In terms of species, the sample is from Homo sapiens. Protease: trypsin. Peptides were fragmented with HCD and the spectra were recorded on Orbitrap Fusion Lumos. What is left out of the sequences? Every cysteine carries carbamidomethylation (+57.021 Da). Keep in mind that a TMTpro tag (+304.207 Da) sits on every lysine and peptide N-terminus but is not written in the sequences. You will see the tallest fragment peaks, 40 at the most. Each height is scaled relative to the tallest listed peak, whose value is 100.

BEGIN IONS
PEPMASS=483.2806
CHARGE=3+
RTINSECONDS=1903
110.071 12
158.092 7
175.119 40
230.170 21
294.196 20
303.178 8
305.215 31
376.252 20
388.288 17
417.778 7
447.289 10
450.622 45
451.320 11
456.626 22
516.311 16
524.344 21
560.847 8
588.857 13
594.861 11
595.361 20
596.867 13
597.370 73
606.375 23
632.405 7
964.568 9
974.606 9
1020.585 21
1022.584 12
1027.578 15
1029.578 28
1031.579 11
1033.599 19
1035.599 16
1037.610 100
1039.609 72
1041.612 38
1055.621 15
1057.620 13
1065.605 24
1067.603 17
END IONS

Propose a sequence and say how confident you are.
AAS[Phospho]VKQR
Reliability: confident

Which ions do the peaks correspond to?
  158.092 y1-17
  175.119 y1
  303.178 y2
  305.215 whole tag
  376.252 b1
  417.778 y4(2+)
  447.289 b2
  450.622 p-98(3+)
  516.311 b3-98
  524.344 b5-98(2+)
  974.606 y6-98

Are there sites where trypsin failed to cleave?
Uncut after K5; total 1.

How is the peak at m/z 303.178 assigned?
You are looking at y2 at m/z 303.178, which corresponds to the last 2 residues (QR), charge 1+.